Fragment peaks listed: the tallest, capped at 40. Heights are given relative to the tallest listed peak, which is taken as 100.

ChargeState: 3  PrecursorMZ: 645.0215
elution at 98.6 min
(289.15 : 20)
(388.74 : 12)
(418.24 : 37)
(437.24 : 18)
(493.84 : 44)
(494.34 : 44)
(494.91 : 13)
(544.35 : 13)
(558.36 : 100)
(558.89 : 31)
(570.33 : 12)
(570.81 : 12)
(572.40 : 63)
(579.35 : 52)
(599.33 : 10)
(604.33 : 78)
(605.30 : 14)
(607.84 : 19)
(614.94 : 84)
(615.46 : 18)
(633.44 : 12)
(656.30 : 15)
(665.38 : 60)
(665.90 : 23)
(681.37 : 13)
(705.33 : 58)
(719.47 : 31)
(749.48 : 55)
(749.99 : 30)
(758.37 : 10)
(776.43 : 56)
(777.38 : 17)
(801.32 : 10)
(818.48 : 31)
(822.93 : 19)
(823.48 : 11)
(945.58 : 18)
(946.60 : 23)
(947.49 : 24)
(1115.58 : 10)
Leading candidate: (tmtpro)-PAVFGPLELTWENR, 0.99
Modifications: a TMTpro tag on the N-terminus; Molecular formula: C84[13C]7H138N20[15N]2O24; Calculated monoisotopic mass: 1932.0430 Da; Mass error: -0.2 ppm; Matched intensity: 78%; Cleavages seen: 10 of 13; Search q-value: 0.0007; Protein: SD-repeat containing protein B domain-containing protein (KY5_0206c, A0A291Q152); Position in protein: 815-828; Organism: Streptomyces formicae
Ion assignments:
558.36 → b8²⁺
614.94 → b9²⁺
604.33 → y4
572.40 → b3
665.38 → b10²⁺
705.33 → y5
776.43 → b5
749.48 → b11-H2O²⁺
579.35 → y9²⁺
493.84 → b7²⁺
418.24 → y3
818.48 → y6
719.47 → b4
947.49 → y7
289.15 → y2
822.93 → b12²⁺
607.84 → y10²⁺
437.24 → b6²⁺
777.38 → b5 M+1
605.30 → y4 M+1
681.37 → y11²⁺
544.35 → a3
388.74 → b5²⁺
570.33 → y9-H2O²⁺
1115.58 → b8
801.32 → y6-NH3

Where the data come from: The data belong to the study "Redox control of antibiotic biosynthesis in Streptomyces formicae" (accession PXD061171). Sampled organism(s): Streptomyces formicae. Sample conditions: material: whole-cell biomass; medium: SFM agar; time: 5 days growth. Digestion of the proteins employed trypsin. Acquired on Orbitrap Eclipse with CID. Expect fragment mass errors of up to 0.5 m/z.